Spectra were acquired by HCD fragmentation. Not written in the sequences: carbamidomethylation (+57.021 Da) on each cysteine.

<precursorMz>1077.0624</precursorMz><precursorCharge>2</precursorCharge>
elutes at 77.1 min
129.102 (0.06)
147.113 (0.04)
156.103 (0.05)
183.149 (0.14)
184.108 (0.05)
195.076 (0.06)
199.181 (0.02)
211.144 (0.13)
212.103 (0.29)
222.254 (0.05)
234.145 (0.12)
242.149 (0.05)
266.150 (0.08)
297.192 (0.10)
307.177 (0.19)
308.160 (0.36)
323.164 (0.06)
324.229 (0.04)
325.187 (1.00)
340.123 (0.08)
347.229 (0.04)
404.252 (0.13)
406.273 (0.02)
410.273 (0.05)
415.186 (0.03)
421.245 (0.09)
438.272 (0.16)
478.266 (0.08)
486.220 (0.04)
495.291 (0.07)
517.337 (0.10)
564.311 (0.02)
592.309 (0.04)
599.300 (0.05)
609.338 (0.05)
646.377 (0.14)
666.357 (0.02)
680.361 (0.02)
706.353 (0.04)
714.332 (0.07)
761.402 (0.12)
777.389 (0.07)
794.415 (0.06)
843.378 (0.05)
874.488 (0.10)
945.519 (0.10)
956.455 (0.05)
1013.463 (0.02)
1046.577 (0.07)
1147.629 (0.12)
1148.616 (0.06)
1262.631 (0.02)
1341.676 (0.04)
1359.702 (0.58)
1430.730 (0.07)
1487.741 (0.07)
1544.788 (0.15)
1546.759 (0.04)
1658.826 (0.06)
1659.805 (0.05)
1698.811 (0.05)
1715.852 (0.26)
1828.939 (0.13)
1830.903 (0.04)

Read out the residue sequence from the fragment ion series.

Precursor m/z 1077.0624, charge 2+, neutral mass 2152.110 Da.

For the y series, read from the C-terminus and start from water plus a proton (19.018):
y1 147.113: +128.095 = K
y2 234.145: +87.032 = S
y3 347.229: +113.084 = L/I
y4 404.252: +57.023 = G
y5 517.337: +113.085 = L/I
y6 646.377: +129.040 = E
y7 761.402: +115.025 = D
y8 874.488: +113.086 = L/I
y9 945.519: +71.031 = A
y10 1046.577: +101.058 = T
y11 1147.629: +101.052 = T
y13 1359.702: +212.073 = a mass that would fit D + P
y14 1430.730: +71.028 = A
y15 1487.741: +57.011 = G
Remainder from the last y ion to MH+: 665.38 = a gap (residues unknown)

b ions in order from the N-terminus, measured from a proton (1.007):
b2 212.103: +211.096 = a mass that would fit N + P
b3 325.187: +113.084 = L/I
b4 438.272: +113.085 = L/I
b5 495.291: +57.019 = G
b6 609.338: +114.047 = N
b7 666.357: +57.019 = G
b? 794.415: +128.058 = a mass that would fit Q, or A + G

What the steps support is [gap 211.096]LLGNGGA[gap 212.073]TTALDELGLSK; they leave the rest open. Each L may be isoleucine.

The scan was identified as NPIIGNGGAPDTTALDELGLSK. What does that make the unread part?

211.096 = NP (calculated 211.096)
212.073 = PD (calculated 212.080)
Peptide mass: 2152.101 Da (calculated).

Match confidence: 99%
Fragment matches: 325.187 b3 | 1359.702 y13 | 308.160 b3-NH3 | 212.103 b2 | 1715.852 y18 | 307.177 b3-H2O | 438.272 b4 | 1544.788 y16 | 646.377 y6 | 183.149 int PI-CO | 211.144 int PI | 404.252 y4 | 1828.939 y19 | 761.402 y7 | 234.145 y2 | 1147.629 y11 | 945.519 y9 | 874.488 y8 | 297.192 a3 | 517.337 y5 | 421.245 b4-NH3 | 478.266 b5-NH3 | 1487.741 y15 | 1046.577 y10 | 777.389 b9-NH3 | 1430.730 y14 | 495.291 b5 | 794.415 b9 | 195.076 b2-NH3 | 129.102 y1-H2O | 1658.826 y17 | 184.108 a2 | 410.273 a4 | 609.338 b6 | 1698.811 y18-NH3 | 599.300 int PDTTAL | 324.229 int PII | 347.229 y3 | 706.353 b8-NH3 | 147.113 y1 | 486.220 int PDTTA | 592.309 b6-NH3 | 1341.676 y13-H2O | 680.361 y13++ | 1262.631 y12 | 666.357 b7